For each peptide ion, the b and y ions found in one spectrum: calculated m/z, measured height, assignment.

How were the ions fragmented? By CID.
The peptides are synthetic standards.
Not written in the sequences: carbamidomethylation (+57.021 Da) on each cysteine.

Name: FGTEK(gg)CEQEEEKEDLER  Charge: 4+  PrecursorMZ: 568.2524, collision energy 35
175.12 , 200 "y1"
205.10 , 600 "b2"
304.16 , 500 "y2"
306.14 , 300 "b3"
331.16 , 100 "y5^2+"
339.17 , 600 "b5^2+"
392.85 , 100 "y9^3+"
395.21 , 400 "y6^2+"
417.25 , 2100 "y3"
419.18 , 500 "b6^2+"
435.19 , 900 "b4"
459.73 , 2000 "y7^2+"
478.55 , 300 "y11^3+"
483.70 , 600 "b7^2+"
524.25 , 2500 "y8^2+"
532.27 , 3701 "y4"
537.23 , 200 "b12^3+"
547.73 , 1100 "b8^2+"
580.25 , 2400 "b13^3+"
588.77 , 5801 "y9^2+"
612.25 , 3301 "b9^2+"
618.59 , 500 "b14^3+"
652.80 , 3401 "y10^2+"
655.62 , 1500 "y14^3+"
661.32 , 900 "y5"
676.77 , 200 "b10^2+"
677.33 , 1000 "b5"
689.30 , 10000 "y15^3+"
699.30 , 500 "b16^3+"
708.31 , 9399 "y16^3+"
717.32 , 3999 "y11^2+"
741.30 , 300 "b11^2+"
789.41 , 600 "y6"
797.34 , 1400 "y12^2+"
805.34 , 200 "b12^2+"
837.36 , 300 "b6"
918.45 , 600 "y7"
927.38 , 100 "b14^2+"
966.40 , 200 "b7"

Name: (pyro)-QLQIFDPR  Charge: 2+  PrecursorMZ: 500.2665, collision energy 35
175.12 , 300 "y1"
225.12 , 300 "b2"
272.17 , 6099 "y2"
353.18 , 3799 "b3"
387.20 , 8599 "y3"
388.21 , 1700 "y6^2+"
466.27 , 8301 "b4"
534.27 , 10000 "y4"
613.33 , 8198 "b5"
647.35 , 2500 "y5"
728.36 , 2300 "b6"

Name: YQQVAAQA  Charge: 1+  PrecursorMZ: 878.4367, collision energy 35
292.13 , 200 "b2"
420.19 , 600 "b3"
459.26 , 400 "y5"
519.26 , 1500 "b4"
587.31 , 700 "y6"
590.29 , 2400 "b5"
661.33 , 6099 "b6"
789.39 , 10000 "b7"

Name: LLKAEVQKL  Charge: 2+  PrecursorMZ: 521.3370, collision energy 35
227.18 , 1100 "b2"
244.17 , 100 "y4^2+"
260.20 , 2100 "y2"
327.71 , 200 "b6^2+"
355.27 , 500 "b3"
388.26 , 600 "y3"
391.74 , 400 "b7^2+"
408.25 , 10000 "y7^2+"
426.31 , 1500 "b4"
455.79 , 4299 "b8^2+"
464.79 , 7202 "y8^2+"
487.32 , 1600 "y4"
555.35 , 1500 "b5"
616.37 , 1700 "y5"
654.42 , 1899 "b6"
687.40 , 5801 "y6"
782.48 , 5601 "b7"
815.50 , 4600 "y7"
910.57 , 900 "b8"
928.58 , 300 "y8"

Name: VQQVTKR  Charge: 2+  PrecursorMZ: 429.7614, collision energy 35
175.12 , 1000 "y1"
228.13 , 3101 "b2"
303.21 , 500 "y2"
316.20 , 600 "y5^2+"
356.19 , 1200 "b3"
380.23 , 2100 "y6^2+"
404.26 , 2700 "y3"
455.26 , 300 "b4"
503.33 , 3101 "y4"
556.31 , 300 "b5"
631.39 , 10000 "y5"
759.45 , 200 "y6"

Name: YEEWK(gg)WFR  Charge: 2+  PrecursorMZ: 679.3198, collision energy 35
293.11 , 4299 "b2"
322.19 , 3401 "y2"
375.71 , 500 "y4^2+"
422.16 , 2800 "b3"
468.75 , 700 "y5^2+"
508.27 , 10000 "y3"
533.27 , 1899 "y6^2+"
592.26 , 200 "b7^2+"
597.79 , 1200 "y7^2+"
608.24 , 1899 "b4"
750.40 , 6802 "y4"
850.37 , 4299 "b5"
936.48 , 6602 "y5"
1036.45 , 2100 "b6"
1065.53 , 8301 "y6"
1183.52 , 2300 "b7"
1194.57 , 500 "y7"

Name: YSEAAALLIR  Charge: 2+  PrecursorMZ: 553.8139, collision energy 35
175.12 , 1000 "y1"
251.10 , 2300 "b2"
288.20 , 5098 "y2"
380.15 , 1100 "b3"
401.29 , 5498 "y3"
428.77 , 600 "y8^2+"
451.18 , 3701 "b4"
472.28 , 200 "y9^2+"
514.37 , 5601 "y4"
522.22 , 3301 "b5"
585.41 , 10000 "y5"
593.26 , 2300 "b6"
656.45 , 8301 "y6"
706.34 , 3000 "b7"
727.48 , 6001 "y7"
819.42 , 3501 "b8"
856.53 , 6899 "y8"
932.51 , 1801 "b9"
943.56 , 1300 "y9"